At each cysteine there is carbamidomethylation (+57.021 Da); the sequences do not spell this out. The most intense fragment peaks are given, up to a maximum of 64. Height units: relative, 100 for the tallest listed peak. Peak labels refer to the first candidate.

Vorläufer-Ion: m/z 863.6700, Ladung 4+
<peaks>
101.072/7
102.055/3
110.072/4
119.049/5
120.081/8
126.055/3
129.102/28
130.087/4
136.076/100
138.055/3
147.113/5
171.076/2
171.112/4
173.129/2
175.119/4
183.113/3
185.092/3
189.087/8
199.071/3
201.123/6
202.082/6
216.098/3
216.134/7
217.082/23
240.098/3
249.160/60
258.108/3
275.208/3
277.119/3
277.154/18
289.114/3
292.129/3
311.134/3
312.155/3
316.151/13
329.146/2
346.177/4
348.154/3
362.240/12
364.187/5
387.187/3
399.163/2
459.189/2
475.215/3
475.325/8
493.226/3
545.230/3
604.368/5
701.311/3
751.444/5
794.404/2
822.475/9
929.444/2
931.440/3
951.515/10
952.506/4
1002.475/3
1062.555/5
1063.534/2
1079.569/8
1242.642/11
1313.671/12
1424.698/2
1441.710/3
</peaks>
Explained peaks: imm(Q) at 101.072, imm(E) at 102.055, imm(F) at 120.081, y1-H2O+ at 129.102, y1-NH3+ at 130.087, imm(Y) at 136.076, y1+ at 147.113, int VA at 171.112, int LS-CO at 173.129, int LS-H2O at 183.113, int SE-CO at 189.087, int SE-H2O at 199.071, int LS at 201.123, int SN at 202.082, int SQ at 216.098, int SK at 216.134, int SE at 217.082, int QE-H2O at 240.098, a2+ at 249.160, int QE at 258.108, y2+ at 275.208, int FE at 277.119, b2+ at 277.154, int SNS at 289.114, int YQ at 292.129, int QEA-H2O at 311.134, int SEV at 316.151, int QEA at 329.146, b3-H2O+ at 346.177, int EAF at 348.154, y3+ at 362.240, b3+ at 364.187, int SEVA at 387.187, b4-H2O+ at 475.215, y4+ at 475.325, b4+ at 493.226, y5+ at 604.368, y6+ at 751.444, y7+ at 822.475, y16++ at 929.444, y8+ at 951.515, y9-NH3+ at 1062.555, y9+ at 1079.569, y10+ at 1242.642, y11+ at 1313.671, y12-NH3+ at 1424.698, y12+ at 1441.710
Top candidate: YLSEVASGDNKQTTVSNSQQAYQEAFEISKK via the M+1 peak (doubtful, 30%); or YLSEVASGDN(+0.98)KQTTVSNSQQAYQEAFEISKK (doubtful, 25%); or YLSEVASGDNKQ(+0.98)TTVSNSQQAYQEAFEISKK (doubtful, 20%)
Measured neutral mass: 3450.651 Da (M+1 peak)

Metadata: This one is from Homo sapiens. Sample conditions: material: peripheral blood mononuclear cells; treatment: untreated control; extract: cytoplasmic proteins; method: LC-MS/MS, Q Exactive. Digested with trypsin. The technique used to fragment the peptides was HCD.